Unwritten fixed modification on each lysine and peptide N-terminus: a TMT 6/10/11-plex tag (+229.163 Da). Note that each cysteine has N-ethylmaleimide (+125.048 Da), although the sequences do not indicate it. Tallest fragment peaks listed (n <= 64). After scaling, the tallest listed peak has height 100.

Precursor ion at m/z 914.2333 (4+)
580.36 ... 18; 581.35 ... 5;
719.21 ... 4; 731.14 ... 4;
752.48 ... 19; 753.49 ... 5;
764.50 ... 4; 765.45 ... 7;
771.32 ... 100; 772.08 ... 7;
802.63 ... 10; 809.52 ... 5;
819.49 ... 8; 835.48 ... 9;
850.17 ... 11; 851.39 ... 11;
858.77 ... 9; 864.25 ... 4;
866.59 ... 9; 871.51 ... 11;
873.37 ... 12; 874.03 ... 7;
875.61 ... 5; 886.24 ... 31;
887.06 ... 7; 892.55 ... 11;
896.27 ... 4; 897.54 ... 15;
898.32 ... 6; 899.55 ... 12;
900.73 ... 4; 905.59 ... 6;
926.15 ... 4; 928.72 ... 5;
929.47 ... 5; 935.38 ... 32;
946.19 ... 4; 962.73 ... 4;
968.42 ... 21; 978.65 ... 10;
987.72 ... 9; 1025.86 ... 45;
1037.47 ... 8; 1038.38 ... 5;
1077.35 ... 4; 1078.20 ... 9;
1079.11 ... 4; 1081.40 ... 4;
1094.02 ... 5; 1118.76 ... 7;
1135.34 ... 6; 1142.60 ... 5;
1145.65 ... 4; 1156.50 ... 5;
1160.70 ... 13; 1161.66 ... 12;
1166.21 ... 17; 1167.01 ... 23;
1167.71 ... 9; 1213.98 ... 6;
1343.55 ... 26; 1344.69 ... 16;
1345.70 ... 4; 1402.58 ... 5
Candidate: ASNTSEVYFDGVKVPSENVLGEVGDGFK + a sodium ion in place of a proton (+21.982 Da) (site open)
Chance of being right: 0.40
Runners-up: -
Observed mass: 3652.904 Da
Labelled peaks:
- 771.32: y18+++
- 1343.55: b10
- 752.48: y5
- 580.36: y3
- 1344.69: b10 isotope
- 899.55: y15++
- 850.17: y14++
- 978.65: b14++
- 858.77: y20+++
- 1078.20: y16++
- 819.49: b6
- 1037.47: y8
- 1038.38: y8 isotope
- 581.35: y3 isotope
- 753.49: y5 isotope
- 1081.40: b8

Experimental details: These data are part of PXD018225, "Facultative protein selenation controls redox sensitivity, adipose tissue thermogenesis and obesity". Biological source: Mus musculus. Enzymatic digestion was performed using trypsin. Note that the data were acquired on LTQ Orbitrap Velos with CID fragmentation. MS2 resolution: low (0.5 m/z tolerance).